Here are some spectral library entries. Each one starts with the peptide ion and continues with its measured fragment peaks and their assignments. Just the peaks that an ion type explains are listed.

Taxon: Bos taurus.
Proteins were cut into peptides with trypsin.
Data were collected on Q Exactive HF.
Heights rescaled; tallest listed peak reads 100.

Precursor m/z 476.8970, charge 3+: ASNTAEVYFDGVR
102.055 = 9 (immonium E); 112.087 = 4 (immonium R-NH3); 120.081 = 84 (immonium F); 131.081 = 7 (a2+); 136.076 = 100 (immonium Y); 158.092 = 8 (y1-NH3+); 159.076 = 4 (b2+); 175.119 = 59 (y1+)
285.118 = 5 (internal-SNT-H2O); 297.157 = 5 (y5++); 303.131 = 5 (internal-SNT); 331.209 = 45 (y3+); 356.154 = 4 (b4-H2O+); 374.164 = 5 (b4+); 427.193 = 5 (b5-H2O+); 446.235 = 44 (y4+)
556.234 = 6 (b6-H2O+); 593.304 = 50 (y5+); 656.291 = 7 (b7-NH3+); 756.367 = 27 (y6+)
Est. probability: 0.99

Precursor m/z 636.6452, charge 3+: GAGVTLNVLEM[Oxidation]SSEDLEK
147.113 = 100 (y1+); 186.087 = 56 (b3+); 257.160 = 82 (a4+); 276.155 = 33 (y2+); 285.153 = 31 (b4+); 389.238 = 39 (y3+); 504.262 = 21 (y4+); 595.319 = 36 (b7-H2O+)
720.340 = 34 (y6+); 807.371 = 88 (y7+); 890.411 = 21 (y8-CH4SO+); 954.408 = 58 (y8+); 1065.444 = 28 (y9-H2O+); 1083.448 = 49 (y9+); 1196.536 = 46 (y10+)
Est. probability: 0.99